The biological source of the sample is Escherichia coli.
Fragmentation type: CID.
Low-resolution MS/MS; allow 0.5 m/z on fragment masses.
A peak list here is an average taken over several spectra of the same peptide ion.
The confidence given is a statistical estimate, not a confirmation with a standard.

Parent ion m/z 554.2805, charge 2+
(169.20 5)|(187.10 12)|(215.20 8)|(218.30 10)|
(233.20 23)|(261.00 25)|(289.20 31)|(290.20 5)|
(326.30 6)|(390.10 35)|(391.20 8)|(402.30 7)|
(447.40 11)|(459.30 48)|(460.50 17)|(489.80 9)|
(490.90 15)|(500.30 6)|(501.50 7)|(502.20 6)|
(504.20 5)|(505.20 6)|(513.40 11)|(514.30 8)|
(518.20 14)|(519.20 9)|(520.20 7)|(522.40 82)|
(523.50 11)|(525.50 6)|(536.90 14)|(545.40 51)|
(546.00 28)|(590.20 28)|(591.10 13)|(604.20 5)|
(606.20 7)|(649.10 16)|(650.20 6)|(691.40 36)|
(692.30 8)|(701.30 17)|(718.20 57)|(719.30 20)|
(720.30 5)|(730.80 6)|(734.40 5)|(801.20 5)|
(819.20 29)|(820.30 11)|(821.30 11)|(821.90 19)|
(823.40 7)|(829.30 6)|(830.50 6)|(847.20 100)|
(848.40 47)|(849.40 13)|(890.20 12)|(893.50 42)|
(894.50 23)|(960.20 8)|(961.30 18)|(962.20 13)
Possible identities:
1. M(ox)LEQMGIAAK	0.99
PTMs: oxidation on M1
Calculated mass: 1106.5464 Da
Intensity explained: 52%
Cleavages seen: 8 of 9
Protein: Gamma-glutamyl phosphate reductase (proA, P07004)
Order not shown by the fragments: M1-L2
Fragment matches: 233.20 -> a2+, 261.00 -> b2+, 289.20 -> y3+, 390.10 -> b3+, 391.20 -> b3+ isotope, 402.30 -> y4+, 459.30 -> y5+, 518.20 -> b4+, 545.40 -> prec-H2O++, 590.20 -> y6+, 591.10 -> y6+ isotope, 649.10 -> b5+, 650.20 -> b5+ isotope, 701.30 -> y7-NH3+, 718.20 -> y7+, 719.30 -> y7+ isotope, 801.20 -> b7-H2O+, 819.20 -> b7+, 820.30 -> b7+ isotope, 829.30 -> y8-H2O+, 847.20 -> y8+, 890.20 -> b8+, 961.30 -> b9+, 962.20 -> b9+ isotope